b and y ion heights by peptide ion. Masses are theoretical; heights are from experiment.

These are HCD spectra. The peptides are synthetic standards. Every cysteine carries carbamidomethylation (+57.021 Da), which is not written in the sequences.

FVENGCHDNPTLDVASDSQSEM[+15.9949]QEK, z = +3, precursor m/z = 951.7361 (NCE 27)
147.1128 0.050 (y1)
247.1441 0.150 (b2)
276.1554 0.030 (y2)
376.1867 0.050 (b3)
404.2140 0.050 (y3)
491.7109 0.020 (y8++)
537.2089 0.030 (b9++)
551.2494 0.120 (y4)
585.7353 0.020 (b10++)
592.7404 0.030 (y10++)
628.2590 0.130 (y11++)
636.2591 0.170 (b11++)
677.7932 0.030 (y12++)
680.2920 0.110 (y5)
692.8011 0.070 (b12++)
750.3146 1.000 (b13++)
767.3240 0.330 (y6)
791.8487 0.040 (y14++)
799.8488 0.130 (b14++)
835.3674 0.100 (b15++)
878.8834 0.030 (b16++)
890.8989 0.040 (y16++)
895.3826 0.110 (y7)
936.3969 0.040 (b17++)
959.3676 0.030 (b8)
979.9129 0.030 (b18++)
982.4146 0.280 (y8)
1073.4105 0.310 (b9)
1097.4415 0.260 (y9)
1184.4736 0.640 (y10)
1239.5109 0.050 (y22++)
1255.5107 0.560 (y11)
1271.5110 0.080 (b11)
1304.0321 0.060 (y23++)
1354.5791 0.080 (y12)
1384.5950 0.060 (b12)
1469.6061 0.120 (y13)
1499.6219 0.100 (b13)
1582.6901 0.040 (y14)
1598.6904 0.070 (b14)
1669.7275 0.030 (b15)

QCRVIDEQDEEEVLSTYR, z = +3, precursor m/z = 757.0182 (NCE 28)
175.1190 0.080 (y1)
289.0965 0.010 (b2)
329.1787 0.020 (b5++)
338.1823 0.090 (y2)
439.2299 0.190 (y3)
445.1976 0.040 (b3)
451.2134 0.050 (b7++)
515.2427 0.070 (b8++)
526.2620 0.870 (y4)
544.2661 0.070 (b4)
572.7562 0.240 (b9++)
637.2775 0.200 (b10++)
639.3461 1.000 (y5)
657.3501 0.280 (b5)
684.8175 0.010 (y11++)
701.7988 0.220 (b11++)
738.4145 0.630 (y6)
766.3201 0.390 (b12++)
772.3770 0.210 (b6)
815.8543 0.090 (b13++)
867.4570 0.520 (y7)
901.4196 0.200 (b7)
996.4996 0.370 (y8)
1029.4781 0.170 (b8)
1125.5422 0.140 (y9)
1144.5051 0.110 (b9)
1240.5692 0.180 (y10)
1273.5477 0.070 (b10)
1368.6278 0.020 (y11)
1402.5903 0.020 (b11)

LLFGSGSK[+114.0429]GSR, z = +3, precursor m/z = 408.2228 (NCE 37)
175.1190 0.320 (y1)
227.1754 0.160 (b2)
262.1510 0.100 (y2)
281.1588 0.040 (y4++)
319.1725 0.710 (y3)
324.6748 0.080 (y5++)
353.1855 0.060 (y6++)
374.2438 0.020 (b3)
396.7016 0.090 (y7++)
561.3104 0.200 (y4)
648.3423 0.330 (y5)
705.3638 0.450 (y6)
792.3959 0.570 (y7)
849.4173 1.000 (y8)
996.4857 0.080 (y9)

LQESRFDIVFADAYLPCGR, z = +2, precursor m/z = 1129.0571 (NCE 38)
175.1190 0.130 (y1)
232.1404 0.050 (y2)
242.1499 0.150 (b2)
371.1925 0.050 (b3)
392.1711 0.010 (y3)
489.2238 0.410 (y4)
544.7904 0.030 (b9++)
585.2740 0.050 (y10++)
602.3079 0.130 (y5)
614.3256 0.100 (b5)
711.3566 0.050 (b12++)
761.3940 0.010 (b6)
765.3712 0.060 (y6)
836.4083 1.000 (y7)
876.4210 0.490 (b7)
900.4485 0.020 (y15++)
943.9645 0.250 (y16++)
951.4353 0.080 (y8)
989.5051 0.090 (b8)
1008.4858 0.030 (y17++)
1022.4724 0.110 (y9)
1072.5151 0.010 (y18++)
1088.5735 0.120 (b9)
1169.5408 0.190 (y10)
1235.6418 0.040 (b10)
1268.6093 0.160 (y11)
1306.6790 0.030 (b11)
1381.6932 0.210 (y12)
1421.7059 0.360 (b12)
1492.7430 0.030 (b13)
1496.7202 0.060 (y13)
1643.7887 0.050 (y14)
1655.8064 0.040 (b14)
1768.8905 0.030 (b15)

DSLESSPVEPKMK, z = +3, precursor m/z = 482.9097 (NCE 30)
147.1128 0.180 (y1)
203.0663 0.260 (b2)
252.1541 0.040 (y4++)
278.1533 0.100 (y2)
316.1503 0.030 (b3)
406.2483 0.050 (y3)
414.7360 1.000 (y7++)
445.1929 0.020 (b4)
458.2520 0.280 (y8++)
501.7681 0.160 (y9++)
503.3010 0.620 (y4)
566.2894 0.190 (y10++)
622.8314 0.070 (y11++)
632.3436 0.290 (y5)
666.3474 0.020 (y12++)
731.4120 0.180 (y6)
828.4648 0.540 (y7)
915.4968 0.110 (y8)
1002.5289 0.150 (y9)
1131.5714 0.020 (y10)

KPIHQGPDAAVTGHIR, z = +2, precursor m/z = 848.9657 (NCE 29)
175.1190 0.140 (y1)
226.1550 0.060 (b2)
288.2030 0.020 (y2)
339.2391 0.210 (b3)
425.2619 0.020 (y3)
476.2980 0.310 (b4)
482.2834 0.050 (y4)
583.3311 0.100 (y5)
604.3566 0.310 (b5)
611.3204 0.040 (y12++)
661.3780 0.120 (b6)
679.8499 1.000 (y13++)
682.3995 0.060 (y6)
705.3679 0.030 (b14++)
736.3918 0.180 (y14++)
753.4366 0.080 (y7)
761.9099 0.020 (b15++)
784.9182 0.620 (y15++)
824.4737 0.430 (y8)
873.4577 0.210 (b8)
939.5007 0.020 (y9)
944.4948 0.020 (b9)
1015.5320 0.030 (b10)
1036.5535 0.260 (y10)
1093.5748 0.940 (y11)
1114.6003 0.030 (b11)
1215.6481 0.010 (b12)
1221.6334 0.370 (y12)
1272.6696 0.010 (b13)
1358.6924 0.270 (y13)
1409.7284 0.010 (b14)
1471.7765 0.080 (y14)
1522.8125 0.040 (b15)
1568.8292 0.010 (y15)

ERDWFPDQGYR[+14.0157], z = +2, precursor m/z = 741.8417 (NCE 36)
189.1346 0.730 (y1)
286.1510 0.240 (b2)
401.1779 0.350 (b3)
409.2194 0.070 (y3)
537.2780 1.000 (y4)
677.3204 0.400 (y10++)
734.3256 0.360 (b5)
749.3577 0.760 (y6)
896.4261 0.270 (y7)
946.4053 0.770 (b7)
1082.5054 0.260 (y8)
1131.4854 0.090 (b9)
1197.5323 0.250 (y9)
1294.5487 0.070 (b10)